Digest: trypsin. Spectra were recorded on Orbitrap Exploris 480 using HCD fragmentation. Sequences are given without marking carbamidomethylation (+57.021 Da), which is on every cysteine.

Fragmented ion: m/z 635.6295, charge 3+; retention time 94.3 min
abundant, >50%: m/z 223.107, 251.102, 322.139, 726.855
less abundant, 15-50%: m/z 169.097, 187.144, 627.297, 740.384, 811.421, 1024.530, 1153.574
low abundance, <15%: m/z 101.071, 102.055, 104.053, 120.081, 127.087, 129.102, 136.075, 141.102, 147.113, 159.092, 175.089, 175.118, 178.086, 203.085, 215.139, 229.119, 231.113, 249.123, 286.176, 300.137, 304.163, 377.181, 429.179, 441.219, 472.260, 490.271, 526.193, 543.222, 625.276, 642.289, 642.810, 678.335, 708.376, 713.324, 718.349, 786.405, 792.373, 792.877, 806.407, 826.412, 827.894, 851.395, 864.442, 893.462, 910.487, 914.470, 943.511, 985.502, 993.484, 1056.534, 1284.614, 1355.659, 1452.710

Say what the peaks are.
223.107 a2
322.139 b3
251.102 b2
726.855 y12++
811.421 y6
169.097 int PA
627.297 y4
1153.574 y9
740.384 y5
1024.530 y8
441.219 y3
1284.614 y10
136.075 Y immonium
300.137 int AMP
910.487 y7
141.102 int PA-CO
429.179 int PAME
175.118 y1
792.877 y13++ isotope
175.089 int AM-CO
642.289 int PAMENV
792.373 y13++
1355.659 y11
543.222 int PAMEN
104.053 M immonium
304.163 y2
1452.710 y12
642.810 y10++
718.349 y12-NH3++
159.092 W immonium
102.055 E immonium
678.335 y11++
203.085 int AM
893.462 y7-NH3
827.894 y14++

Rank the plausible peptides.
SYAMPAMENVALWHER
Confidence: firm, 99%
Probable second peptide in the scan: TLAAQLYSEFK [z=2] - y1 147.113, b2 215.139, b3 286.176, y6 786.405, y8 985.502, y9 1056.534